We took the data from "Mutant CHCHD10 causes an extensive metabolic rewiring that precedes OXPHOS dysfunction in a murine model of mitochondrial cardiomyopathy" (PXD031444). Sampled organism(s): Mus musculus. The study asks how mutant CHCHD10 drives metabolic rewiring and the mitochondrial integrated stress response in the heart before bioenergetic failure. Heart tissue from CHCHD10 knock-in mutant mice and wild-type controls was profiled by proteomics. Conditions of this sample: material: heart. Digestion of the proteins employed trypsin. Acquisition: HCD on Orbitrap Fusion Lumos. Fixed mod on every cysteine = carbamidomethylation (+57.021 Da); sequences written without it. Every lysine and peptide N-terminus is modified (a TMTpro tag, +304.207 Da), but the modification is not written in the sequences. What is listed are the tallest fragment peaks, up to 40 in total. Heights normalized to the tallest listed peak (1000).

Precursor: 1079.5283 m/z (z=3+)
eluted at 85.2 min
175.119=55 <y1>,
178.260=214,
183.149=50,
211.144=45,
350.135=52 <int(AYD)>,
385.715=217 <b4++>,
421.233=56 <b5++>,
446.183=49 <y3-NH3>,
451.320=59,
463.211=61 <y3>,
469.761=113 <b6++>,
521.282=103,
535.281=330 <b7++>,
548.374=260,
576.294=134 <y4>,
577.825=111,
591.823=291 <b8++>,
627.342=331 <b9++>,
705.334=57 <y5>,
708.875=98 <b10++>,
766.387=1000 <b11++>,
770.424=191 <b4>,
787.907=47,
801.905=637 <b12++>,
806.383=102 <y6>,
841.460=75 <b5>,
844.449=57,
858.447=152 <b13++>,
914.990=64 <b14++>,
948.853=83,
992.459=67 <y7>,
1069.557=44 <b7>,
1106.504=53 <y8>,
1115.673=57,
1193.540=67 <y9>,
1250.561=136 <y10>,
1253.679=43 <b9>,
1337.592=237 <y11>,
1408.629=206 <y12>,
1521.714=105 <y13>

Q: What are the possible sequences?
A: RGHDAPMIAYDALLASGSNWTELCQR (90%)

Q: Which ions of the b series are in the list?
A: b4, b5, b6, b7, b8, b9, b10, b11, b12, b13 and b14.

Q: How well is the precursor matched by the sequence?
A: By calculation the m/z is 1079.5349, which means an error of -6.1 ppm.

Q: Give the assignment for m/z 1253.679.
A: It is b9 at m/z 1253.679: the first 9 residues (RGHDAPMIA), charge 1+.

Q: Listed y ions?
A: y1, y3, y4, y5, y6, y7, y8, y9, y10, y11, y12 and y13.